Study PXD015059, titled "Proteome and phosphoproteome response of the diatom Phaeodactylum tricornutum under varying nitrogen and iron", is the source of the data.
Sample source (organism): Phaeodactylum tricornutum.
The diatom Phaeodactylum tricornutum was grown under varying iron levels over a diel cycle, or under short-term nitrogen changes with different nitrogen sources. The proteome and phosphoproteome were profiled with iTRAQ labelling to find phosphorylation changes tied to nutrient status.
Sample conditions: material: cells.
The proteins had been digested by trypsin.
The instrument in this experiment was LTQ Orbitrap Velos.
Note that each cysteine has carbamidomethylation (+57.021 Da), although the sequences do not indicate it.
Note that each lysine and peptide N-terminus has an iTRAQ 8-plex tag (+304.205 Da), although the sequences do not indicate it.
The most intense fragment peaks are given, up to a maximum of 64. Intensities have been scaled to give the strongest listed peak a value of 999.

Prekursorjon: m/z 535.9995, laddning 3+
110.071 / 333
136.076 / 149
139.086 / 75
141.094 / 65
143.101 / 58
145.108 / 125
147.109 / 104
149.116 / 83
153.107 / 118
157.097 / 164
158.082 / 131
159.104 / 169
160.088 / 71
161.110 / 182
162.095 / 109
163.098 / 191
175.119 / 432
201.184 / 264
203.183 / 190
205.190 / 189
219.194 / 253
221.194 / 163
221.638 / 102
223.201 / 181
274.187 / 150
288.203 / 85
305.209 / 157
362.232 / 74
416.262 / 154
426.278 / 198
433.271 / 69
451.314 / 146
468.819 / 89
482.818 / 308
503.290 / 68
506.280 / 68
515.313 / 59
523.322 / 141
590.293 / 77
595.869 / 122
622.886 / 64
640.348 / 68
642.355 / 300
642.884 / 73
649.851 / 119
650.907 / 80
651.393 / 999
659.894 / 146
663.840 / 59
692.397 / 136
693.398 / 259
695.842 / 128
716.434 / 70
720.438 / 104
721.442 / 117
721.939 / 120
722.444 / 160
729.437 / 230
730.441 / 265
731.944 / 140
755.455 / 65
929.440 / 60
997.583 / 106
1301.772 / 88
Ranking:
#1 GGKLPEGAIR	98%
Modifications: only the fixed ones
Elemental formula: C57[13C]14H124N20[15N]2O19
Matched intensity: 34%
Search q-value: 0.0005
Protein's organism: Phaeodactylum tricornutum
Precursor neutral mass: 1604.977 Da
Interpreted peaks: b8-17^2 at 651.393, y1 at 175.119, b4^2 at 482.818, y6 at 642.355, b3^2 at 426.278, whole tag at 305.209, y4 at 416.262, b8^2 at 659.894, b6^2 at 595.869, b8-17 at 1301.772, y2 at 288.203, b8-18^2 at 650.907, b1 at 362.232, b9^2 at 716.434, y7 at 755.455, y9^2 at 622.886